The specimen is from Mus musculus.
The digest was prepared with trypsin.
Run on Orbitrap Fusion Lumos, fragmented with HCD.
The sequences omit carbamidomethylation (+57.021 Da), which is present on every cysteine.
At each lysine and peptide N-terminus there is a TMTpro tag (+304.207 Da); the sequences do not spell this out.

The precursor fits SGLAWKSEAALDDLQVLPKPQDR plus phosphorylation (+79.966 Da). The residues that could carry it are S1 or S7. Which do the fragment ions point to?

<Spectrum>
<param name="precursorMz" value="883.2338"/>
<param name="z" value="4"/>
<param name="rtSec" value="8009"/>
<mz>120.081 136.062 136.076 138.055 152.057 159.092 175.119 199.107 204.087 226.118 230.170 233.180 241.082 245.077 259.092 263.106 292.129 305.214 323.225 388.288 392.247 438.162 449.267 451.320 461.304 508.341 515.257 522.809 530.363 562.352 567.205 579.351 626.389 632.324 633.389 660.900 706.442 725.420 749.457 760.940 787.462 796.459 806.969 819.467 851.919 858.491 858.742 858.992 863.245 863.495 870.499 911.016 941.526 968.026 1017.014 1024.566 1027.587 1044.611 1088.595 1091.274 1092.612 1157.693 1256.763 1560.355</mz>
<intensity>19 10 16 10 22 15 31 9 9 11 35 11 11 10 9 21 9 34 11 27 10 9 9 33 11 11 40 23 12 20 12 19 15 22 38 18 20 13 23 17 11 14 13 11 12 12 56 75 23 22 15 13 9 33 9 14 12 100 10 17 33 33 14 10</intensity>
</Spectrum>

The signal assigned to b3+ at 562.352, b6++ at 626.389 and b4+ at 633.389 is compatible with S7 and not with S1. SGLAWKS[+79.9663]EAALDDLQVLPKPQDR, with S7 as the site.

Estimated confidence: 99%
Fragment ions: 159.092: Imm-W, 175.119: y1+, 226.118: int. PQ, 305.214: whole tag, 392.247: b1+, 449.267: b2+, 515.257: y4+, 522.809: y6++, 530.363: int. PK, 562.352: b3+, 579.351: y7++, 626.389: b6++, 633.389: b4+, 660.900: b7-H3PO4++, 725.420: b8-H3PO4++, 749.457: y10++, 760.940: b9-H3PO4++, 796.459: b10-H3PO4++, 806.969: y11++, 819.467: b5+, 858.742: precursor-H3PO4++++, 858.992: precursor-H3PO4++++ iso1, 870.499: int. PKPQD, 968.026: b13-H3PO4++, 1017.014: b13++, 1024.566: b14-H3PO4++, 1027.587: y6-NH3+, 1044.611: y6+, 1088.595: b15-H3PO4++, 1157.693: y7+, 1256.763: y8+